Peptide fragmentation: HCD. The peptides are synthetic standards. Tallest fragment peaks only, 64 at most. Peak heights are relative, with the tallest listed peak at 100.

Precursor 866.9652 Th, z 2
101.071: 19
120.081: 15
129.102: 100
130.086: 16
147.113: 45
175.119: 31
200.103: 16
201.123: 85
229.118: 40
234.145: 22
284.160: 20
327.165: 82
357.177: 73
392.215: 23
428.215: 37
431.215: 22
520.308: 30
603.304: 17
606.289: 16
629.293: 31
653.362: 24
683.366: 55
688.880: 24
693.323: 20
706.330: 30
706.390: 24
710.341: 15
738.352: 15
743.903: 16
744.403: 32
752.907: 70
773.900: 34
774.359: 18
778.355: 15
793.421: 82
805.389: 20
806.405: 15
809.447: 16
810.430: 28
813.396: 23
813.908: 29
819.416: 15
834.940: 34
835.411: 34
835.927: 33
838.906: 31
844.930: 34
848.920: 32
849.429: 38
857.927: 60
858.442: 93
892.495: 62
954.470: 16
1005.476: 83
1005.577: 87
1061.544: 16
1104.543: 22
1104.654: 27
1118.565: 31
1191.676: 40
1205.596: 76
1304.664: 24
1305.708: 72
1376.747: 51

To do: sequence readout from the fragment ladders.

Given a precursor m/z of 866.9652 and a charge of 2+, the neutral mass equals 1731.916 Da.

With water plus a proton (19.018) as the starting point, the y ladder from the C-terminus reads:
y1 147.113: +128.095 = K
y2 234.145: +87.032 = S
y4 392.215: +158.070 = a gap that may be A + S, or G + T (this step gives no order)
y5 520.308: +128.093 = K
y6 706.390: +186.082 = W
y7 793.421: +87.031 = S
y8 892.495: +99.074 = V
y9 1005.577: +113.082 = L/I
y10 1104.654: +99.077 = V
y11 1191.676: +87.022 = S
y12 1305.708: +114.032 = N
y13 1376.747: +71.039 = A
The gap from the last y ion to the whole peptide (MH+) is 356.18, which corresponds to an unread stretch

b series, N-terminal residue first, counted from a proton (1.007):
b2 229.118: +228.111 = a gap that may be D + L/I, or E + V, or M + P (this step gives no order)
b3 357.177: +128.059 = Q
b4 428.215: +71.038 = A
b6 629.293: +201.078 = a gap that may be N + S (this step gives no order)

Combined: [228.111 Da]QANSVLVSWK[158.070 Da]SK. These steps give only the mass of each gap. L = Leu or Ile.

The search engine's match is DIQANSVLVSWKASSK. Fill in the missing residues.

Gap 228.111 -> DI (228.111)
Gap 158.070 -> AS (158.069)
Total: 1731.916 Da calculated, 1731.916 Da from the precursor.

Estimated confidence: 99%
Interpreted peaks:
mz,ion
129.102,y1-H2O+
858.442,p-NH3++
1005.577,y9+
201.123,a2+
793.421,y7+
357.177,b3+
1305.708,y12+
752.907,y14++
892.495,y8+
1376.747,y13+
147.113,y1+
1191.676,y11+
229.118,b2+
428.215,b4+
744.403,y14-NH3++
629.293,b6+
520.308,y5+
1104.654,y10+
688.880,y13++
706.390,y6+
653.362,y12++
392.215,y4+
234.145,y2+
101.071,immonium Q
809.447,y15++
743.903,y14-H2O++
130.086,y1-NH3+
200.103,int(QA)
710.341,b7-H2O+